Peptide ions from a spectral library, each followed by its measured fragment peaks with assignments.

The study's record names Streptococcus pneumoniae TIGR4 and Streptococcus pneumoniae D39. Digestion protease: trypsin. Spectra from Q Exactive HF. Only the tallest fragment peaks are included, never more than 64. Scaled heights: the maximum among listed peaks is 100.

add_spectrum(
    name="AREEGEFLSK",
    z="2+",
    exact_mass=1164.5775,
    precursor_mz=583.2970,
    ms2=[(84.081, 53, "imm K-17"), (86.097, 100, "imm L/I"), (102.054, 13, "imm E"), (120.081, 37, "imm F"), (129.102, 67, "y1-18"), (130.086, 26, "y1-17"), (147.113, 50, "y1"), (175.118, 23), (185.165, 56), (188.626, 13), (200.126, 21), (216.133, 14, "y2-18"), (221.033, 27), (234.146, 68, "y2"), (242.127, 13), (303.187, 15), (309.715, 12), (333.184, 14), (337.325, 12), (543.248, 14, "b5"), (554.265, 16), (608.283, 13), (625.158, 13), (672.294, 64, "b6"), (791.355, 14), (819.350, 54, "b7"), (904.439, 26), (905.419, 18), (951.467, 22)]
)
ID confidence: 99%

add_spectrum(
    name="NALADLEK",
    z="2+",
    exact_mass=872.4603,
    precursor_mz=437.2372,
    ms2=[(70.066, 16), (72.081, 21), (79.502, 11), (80.344, 10), (84.081, 12, "imm K-17"), (86.096, 100, "imm L/I"), (88.039, 17, "imm D"), (99.055, 12), (110.406, 11), (113.070, 15), (129.101, 18, "y1-18"), (130.087, 15, "y1-17"), (141.066, 25), (143.120, 14), (147.113, 32, "y1"), (157.134, 15), (158.092, 89, "a2"), (186.088, 27, "b2"), (195.116, 15), (205.102, 12), (220.939, 18), (237.125, 16), (240.135, 14), (258.143, 19, "y2-18"), (270.152, 15), (276.158, 12, "y2"), (389.240, 28, "y3"), (504.270, 14, "y4"), (575.297, 23, "y5"), (688.388, 17, "y6")]
)
ID confidence: 99%